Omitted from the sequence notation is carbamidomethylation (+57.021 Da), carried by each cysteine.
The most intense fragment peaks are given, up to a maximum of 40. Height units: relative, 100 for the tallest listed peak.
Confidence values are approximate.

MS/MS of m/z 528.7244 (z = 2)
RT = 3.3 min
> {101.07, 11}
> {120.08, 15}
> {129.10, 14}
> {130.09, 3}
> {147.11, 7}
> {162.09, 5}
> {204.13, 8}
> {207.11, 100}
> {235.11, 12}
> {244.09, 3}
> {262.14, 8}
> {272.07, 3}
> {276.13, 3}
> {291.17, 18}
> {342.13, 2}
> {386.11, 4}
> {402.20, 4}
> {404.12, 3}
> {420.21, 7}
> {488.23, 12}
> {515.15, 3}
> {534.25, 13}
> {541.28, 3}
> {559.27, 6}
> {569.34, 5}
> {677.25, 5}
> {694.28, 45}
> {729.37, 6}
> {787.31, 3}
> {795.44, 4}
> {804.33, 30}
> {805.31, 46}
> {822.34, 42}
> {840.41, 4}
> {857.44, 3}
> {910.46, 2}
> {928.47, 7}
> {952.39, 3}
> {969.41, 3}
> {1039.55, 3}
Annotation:
147.11 y1
204.13 y2
291.17 y3
420.21 y4
534.25 y5
694.28 y6
822.34 y7
969.41 y8
235.11 b2
129.10 y1-H2O
130.09 y1-NH3
402.20 y4-H2O
677.25 y6-NH3
804.33 y7-H2O
805.31 y7-NH3
952.39 y8-NH3
207.11 a2
244.09 internal NE
276.13 internal FQ
386.11 internal CNE-H2O
404.12 internal CNE
101.07 imm. Q
120.08 imm. F
ID: SFQCNESGK
Conf.: secure, 99%
Close rivals: nothing close
Modifications: only the fixed ones; Mass error: +0.0 ppm; Bond coverage: 8 of 8; Precursor neutral mass: 1055.434 Da; Order taken from the database: none
Apparently also in the isolation window: KAQGIAPEDK, 2+, precursor 528.79. Ions: y2 262.14, y4 488.23, y5 559.27, b6 569.34, y7 729.37, b8 795.44, y8 857.44, b9 910.46, y9 928.47

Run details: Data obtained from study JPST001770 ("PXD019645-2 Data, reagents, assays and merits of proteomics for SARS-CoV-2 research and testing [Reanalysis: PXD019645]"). The protease here was trypsin. The mass spectrometer used for acquisition was Orbitrap Fusion Lumos.